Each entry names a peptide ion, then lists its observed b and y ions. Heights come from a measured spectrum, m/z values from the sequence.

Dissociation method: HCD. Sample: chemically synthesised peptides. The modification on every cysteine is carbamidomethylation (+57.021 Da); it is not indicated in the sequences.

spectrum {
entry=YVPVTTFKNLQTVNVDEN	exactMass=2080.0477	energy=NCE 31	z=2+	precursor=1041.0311
133.061 0.800 <y1>
262.103 0.455 <y2>
263.139 1.000 <b2>
360.192 0.509 <b3>
377.130 0.982 <y3>
459.260 0.127 <b4>
476.199 0.400 <y4>
560.308 0.073 <b5>
590.242 0.582 <y5>
689.310 0.109 <y6>
803.435 0.109 <b14++>
808.424 0.164 <b7>
861.439 0.109 <y15++>
936.519 0.127 <b8>
1050.562 0.218 <b9>
1163.646 0.273 <b10>
1273.638 0.182 <y11>
1291.704 0.291 <b11>
1392.752 0.182 <b12>
1420.707 0.109 <y12>
1521.754 0.127 <y13>
}

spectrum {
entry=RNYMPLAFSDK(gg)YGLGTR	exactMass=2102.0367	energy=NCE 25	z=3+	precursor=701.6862
175.119 0.070 <y1>
276.167 0.030 <y2>
283.131 0.040 <b4++>
331.658 0.250 <b5++>
333.188 0.260 <y3>
388.200 0.130 <b6++>
423.718 0.210 <b7++>
434.215 0.080 <b3>
446.272 0.110 <y4>
454.751 0.180 <y7++>
497.252 0.070 <b8++>
503.294 0.560 <y5>
512.265 0.140 <y8++>
540.768 0.060 <b9++>
555.781 0.360 <y9++>
565.255 0.650 <b4>
629.315 0.340 <y10++>
662.308 0.020 <b5>
664.833 0.100 <y11++>
666.357 0.710 <y6>
719.351 0.060 <b11++>
769.902 0.160 <y13++>
775.392 0.440 <b6>
800.882 0.060 <b12++>
829.393 0.030 <b13++>
835.422 0.030 <y14++>
846.429 1.000 <b7>
885.935 0.060 <b14++>
908.495 0.160 <y7>
964.970 0.030 <b16++>
993.497 0.440 <b8>
1023.522 0.260 <y8>
1080.530 0.150 <b9>
1110.554 0.450 <y9>
1195.556 0.120 <b10>
1257.622 0.170 <y10>
1328.659 0.090 <y11>
}

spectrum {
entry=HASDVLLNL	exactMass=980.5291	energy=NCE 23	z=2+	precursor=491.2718
132.102 0.080 <y1>
209.103 0.020 <b2>
246.145 0.380 <y2>
312.161 0.090 <b6++>
359.229 0.060 <y3>
368.703 0.140 <b7++>
411.162 0.020 <b4>
425.725 0.030 <b8++>
510.231 0.250 <b5>
623.315 1.000 <b6>
736.399 0.590 <b7>
850.442 0.150 <b8>
}

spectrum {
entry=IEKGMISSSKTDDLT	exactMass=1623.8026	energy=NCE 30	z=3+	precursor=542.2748
120.066 1.000 <y1>
233.150 0.040 <y2>
243.134 0.180 <b2>
371.229 0.030 <b3>
380.207 0.030 <b7++>
390.193 0.010 <y7++>
428.250 0.040 <b4>
531.287 0.060 <b10++>
533.767 0.020 <y10++>
559.291 0.200 <b5>
581.810 0.030 <b11++>
639.324 0.150 <b12++>
672.375 0.210 <b6>
691.845 0.030 <y13++>
692.346 0.040 <y6>
696.837 0.810 <b13++>
753.379 0.170 <b14++>
756.367 0.020 <y14++>
759.407 0.050 <b7>
779.378 0.060 <y7>
846.439 0.030 <b8>
866.410 0.090 <y8>
933.471 0.030 <b9>
953.442 0.060 <y9>
1061.566 0.020 <b10>
1277.641 0.010 <b12>
1392.667 0.030 <b13>
}

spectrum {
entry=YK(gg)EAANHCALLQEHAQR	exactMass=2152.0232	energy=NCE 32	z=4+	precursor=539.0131
136.074 1.000 <imm(Y)>
175.119 0.200 <y1>
256.140 0.270 <y4++>
303.178 0.150 <y2>
320.662 0.070 <y5++>
374.215 0.440 <y3>
384.691 0.110 <y6++>
406.208 0.120 <b2>
441.233 0.230 <y7++>
454.895 0.360 <y11+++>
464.717 0.120 <b7++>
497.775 0.160 <y8++>
511.274 0.640 <y4>
516.588 0.140 <y13+++>
533.294 0.390 <y9++>
535.251 0.350 <b3>
540.267 0.370 <y14+++>
580.251 0.210 <b9++>
583.281 0.690 <y15+++>
613.309 0.500 <y10++>
636.793 0.180 <b10++>
640.316 0.550 <y5>
663.994 0.160 <y16+++>
677.325 0.110 <b5>
681.838 0.220 <y11++>
693.335 0.170 <b11++>
738.860 0.100 <y12++>
768.375 0.450 <y6>
774.378 0.130 <y13++>
791.368 0.140 <b6>
809.897 0.120 <y14++>
874.418 0.160 <y15++>
881.459 0.390 <y7>
994.543 0.130 <y8>
1065.580 0.080 <y9>
}

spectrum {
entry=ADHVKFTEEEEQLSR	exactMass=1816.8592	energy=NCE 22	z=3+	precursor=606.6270
175.119 0.160 <y1>
187.071 0.040 <b2>
252.150 0.080 <y4++>
262.151 0.620 <y2>
324.130 0.380 <b3>
375.235 0.560 <y3>
381.193 0.080 <y6++>
400.208 0.180 <b7++>
423.199 0.340 <b4>
445.714 0.080 <y7++>
464.730 0.380 <b8++>
503.294 0.760 <y4>
529.251 0.820 <b9++>
560.759 0.060 <y9++>
593.772 1.000 <b10++>
632.336 1.000 <y5>
658.294 0.740 <b11++>
698.341 0.440 <y11++>
722.323 0.580 <b12++>
747.875 0.780 <y12++>
761.379 0.760 <y6>
778.865 0.280 <b13++>
799.410 0.080 <b7>
816.405 0.400 <y13++>
822.381 0.080 <b14++>
890.421 0.500 <y7>
928.452 0.100 <b8>
1019.464 0.160 <y8>
1057.495 0.180 <b9>
}